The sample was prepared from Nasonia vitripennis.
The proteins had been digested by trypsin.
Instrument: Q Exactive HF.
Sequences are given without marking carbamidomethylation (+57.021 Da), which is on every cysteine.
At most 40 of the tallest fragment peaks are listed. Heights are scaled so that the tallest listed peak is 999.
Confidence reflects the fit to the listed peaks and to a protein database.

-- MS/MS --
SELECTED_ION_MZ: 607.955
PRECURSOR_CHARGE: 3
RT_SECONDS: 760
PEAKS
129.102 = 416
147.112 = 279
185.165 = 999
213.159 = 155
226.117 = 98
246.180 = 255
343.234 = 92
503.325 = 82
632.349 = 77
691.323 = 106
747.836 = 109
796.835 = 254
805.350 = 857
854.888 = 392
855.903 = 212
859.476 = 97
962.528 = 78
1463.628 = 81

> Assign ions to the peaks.
147.112	y1+ +K
246.180	y2+ +V
503.325	y4+ +KE
632.349	y5+ +E
962.528	y8+ +SDK
747.836	y12++
805.350	y13++ +D
854.888	y14++ +V
213.159	b2+ +IV
129.102	y1-H2O+
796.835	y13-NH3++
185.165	a2+

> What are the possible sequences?
1) IVDNCEESDKEKEVK: confident, 99%

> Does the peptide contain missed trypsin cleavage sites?
No cut occurred after K10 and K12, so the count is 2.

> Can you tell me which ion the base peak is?
Peak at m/z 185.165, assigned a2+: the first 2 residues (IV), charge 1+, minus CO.